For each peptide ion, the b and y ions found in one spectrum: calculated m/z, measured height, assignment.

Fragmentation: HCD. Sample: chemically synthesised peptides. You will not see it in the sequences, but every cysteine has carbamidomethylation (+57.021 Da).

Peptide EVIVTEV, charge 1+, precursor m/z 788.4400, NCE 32
542.318   9 "b5", 447.245   3 "y4", 441.271   14 "b4", 348.177   12 "y3", 342.202   74 "b3"
247.129   8 "y2", 229.118   100 "b2"

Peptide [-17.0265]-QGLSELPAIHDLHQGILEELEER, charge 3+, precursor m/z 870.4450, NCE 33
1717.850   3 "y14", 1580.792   9 "y13", 1465.765   9 "y12", 1352.680   15 "y11", 1257.647   3 "b12"
1215.622   20 "y10", 1164.595   3 "y20++", 1144.563   4 "b11", 1087.563   31 "y9", 1056.558   11 "y18++"
1030.542   9 "y8", 1000.016   100 "y17++", 951.489   6 "y16++", 917.457   25 "y7", 915.971   11 "y15++"
859.429   34 "y14++", 804.373   15 "y6", 790.899   8 "y13++", 790.397   3 "b15++", 779.393   2 "b8"
761.886   2 "b14++", 733.386   6 "y12++", 708.356   2 "b7", 697.857   3 "b13++", 676.844   8 "y11++"
675.331   14 "y5", 611.304   12 "b6", 546.288   8 "y4", 498.219   23 "b5", 433.204   3 "y3"
369.177   34 "b4", 304.162   17 "y2", 282.145   17 "b3", 175.119   14 "y1"

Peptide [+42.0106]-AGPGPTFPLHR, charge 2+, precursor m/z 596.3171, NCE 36
1078.579   3 "y10", 1021.558   10 "y9", 1017.515   2 "b10", 924.505   65 "y8", 867.484   69 "y7"
770.431   26 "y6", 669.383   42 "y5", 539.793   21 "y10++", 522.315   100 "y4", 511.283   36 "y9++"
462.756   18 "y8++", 434.245   41 "y7++", 425.262   7 "y3", 325.151   10 "b4", 312.178   15 "y2"
268.129   29 "b3", 175.119   47 "y1", 171.076   5 "b2"

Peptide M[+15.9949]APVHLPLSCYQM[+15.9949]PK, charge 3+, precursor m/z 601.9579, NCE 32
1389.665   1 "y11", 1252.606   9 "y10", 1139.522   100 "y9", 1042.470   21 "y8", 962.513   5 "b9"
929.386   93 "y7", 875.481   11 "b8", 842.354   39 "y6", 828.915   5 "y14++", 793.397   23 "y13++"
762.397   7 "b7", 744.871   2 "y12++", 695.336   17 "y11++", 682.323   60 "y5", 665.344   65 "b6"
626.807   8 "y10++", 570.265   71 "y9++", 552.260   63 "b5", 521.738   2 "y8++", 519.260   35 "y4"
481.760   3 "b9++", 465.196   4 "y7++", 438.244   13 "b8++", 421.680   13 "y6++", 415.201   25 "b4"
391.201   34 "y3", 381.702   19 "b7++", 341.665   5 "y5++", 333.176   35 "b6++", 316.133   3 "b3"
276.634   28 "b5++", 244.166   62 "y2", 219.080   72 "b2", 147.113   8 "y1"

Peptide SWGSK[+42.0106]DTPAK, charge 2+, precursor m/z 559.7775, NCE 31
845.436   100 "y8", 788.415   11 "y7", 701.383   6 "y6", 531.277   6 "y5", 516.261   4 "y9++"
423.222   2 "y8++", 416.250   10 "y4", 394.711   1 "y7++", 351.195   1 "y6++", 331.140   2 "b3"
315.203   24 "y3", 274.119   25 "b2", 218.150   2 "y2", 147.113   5 "y1"

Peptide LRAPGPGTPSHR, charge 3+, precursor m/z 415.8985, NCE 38
808.406   1 "y8", 750.426   2 "b8", 654.332   16 "y6", 649.378   27 "b7", 597.310   5 "y5"
536.288   2 "b11++", 496.263   76 "y4", 495.304   100 "b5", 399.210   41 "y3", 341.230   15 "b3"
325.193   2 "b7++", 312.178   13 "y2", 296.682   2 "b6++", 270.192   13 "b2", 248.635   19 "y4++"
175.119   38 "y1"

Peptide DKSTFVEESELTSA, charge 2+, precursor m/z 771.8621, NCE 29
1366.637   6 "b12", 1265.590   19 "b11", 1152.505   38 "b10", 1023.463   9 "b9", 936.431   16 "b8"
865.379   3 "y8", 807.388   13 "b7", 736.336   2 "y7", 683.822   14 "b12++", 678.346   31 "b6"
633.298   3 "b11++", 607.293   3 "y6", 579.277   16 "b5", 576.756   4 "b10++", 520.261   2 "y5"
512.235   2 "b9++", 468.719   1 "b8++", 432.209   9 "b4", 391.219   7 "y4", 331.161   9 "b3"
278.135   37 "y3", 244.129   16 "b2", 177.087   100 "y2"

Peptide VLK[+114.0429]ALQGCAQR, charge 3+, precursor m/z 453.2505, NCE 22
903.447   3 "y8", 832.409   6 "y7", 824.499   1 "b7", 767.477   3 "b6", 719.325   18 "y6"
639.419   16 "b5", 629.838   26 "y10++", 591.267   82 "y5", 573.296   100 "y9++", 534.245   14 "y4"
526.335   7 "b4", 455.298   5 "b3", 452.227   3 "y8++", 416.708   3 "y7++", 412.753   3 "b7++"
384.242   9 "b6++", 374.215   17 "y3", 360.166   8 "y6++", 320.213   6 "b5++", 303.178   6 "y2"
296.137   5 "y5++", 267.626   4 "y4++", 213.160   21 "b2", 175.119   4 "y1"

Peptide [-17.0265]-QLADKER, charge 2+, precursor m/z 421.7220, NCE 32
731.405   1 "y6", 668.325   11 "b6", 618.321   75 "y5", 547.283   91 "y4", 539.282   2 "b5"
432.257   100 "y3", 411.187   4 "b4", 366.206   13 "y6++", 309.664   92 "y5++", 304.162   56 "y2"
296.160   11 "b3", 274.145   39 "y4++", 270.145   2 "b5++", 225.123   19 "b2", 175.119   59 "y1"

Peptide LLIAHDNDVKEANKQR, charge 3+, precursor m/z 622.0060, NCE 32
1316.655   10 "y11", 991.521   12 "b9", 972.559   9 "y8", 892.452   33 "b8", 875.963   9 "y15++"
873.490   21 "y7", 845.450   5 "b15++", 819.421   100 "y14++", 762.879   97 "y13++", 745.395   51 "y6"
727.361   72 "y12++", 660.351   5 "b12++", 658.831   31 "y11++", 624.833   4 "b11++", 616.353   29 "y5"
601.318   13 "y10++", 545.315   8 "y4", 486.783   35 "y8++", 437.249   21 "y7++", 373.201   7 "y6++"
340.259   12 "b3", 308.680   7 "y5++", 303.178   5 "y2", 227.175   62 "b2", 175.119   9 "y1"